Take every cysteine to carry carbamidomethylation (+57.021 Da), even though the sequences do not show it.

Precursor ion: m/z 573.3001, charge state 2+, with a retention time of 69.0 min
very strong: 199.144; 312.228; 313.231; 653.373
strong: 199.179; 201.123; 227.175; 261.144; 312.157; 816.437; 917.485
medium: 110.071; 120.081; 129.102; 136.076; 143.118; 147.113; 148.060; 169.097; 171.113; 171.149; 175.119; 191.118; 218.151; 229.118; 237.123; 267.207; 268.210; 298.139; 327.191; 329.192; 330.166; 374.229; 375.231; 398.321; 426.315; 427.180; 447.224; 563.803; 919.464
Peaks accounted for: y6 653.373; a2 201.123; y8 917.485; y7 816.437; b3-H2O 312.157; b2 229.118; imm(Y) 136.076; y6^2 327.191; b3 330.166; y3 329.192; y1 175.119
Plausible peptides:
1. DLTYPNIGPR - high
Mods: none
Formula: C51H80N14O16
Calculated monoisotopic mass: 1144.5877 Da
Error: -1.8 ppm
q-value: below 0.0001
Order not shown by the fragments: D1-L2, P5-I7, G8-P9

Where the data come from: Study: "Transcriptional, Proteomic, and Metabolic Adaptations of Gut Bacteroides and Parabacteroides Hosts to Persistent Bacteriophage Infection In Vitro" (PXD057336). enzyme=trypsin. Note that the data were acquired on Orbitrap Exploris 480 with HCD fragmentation.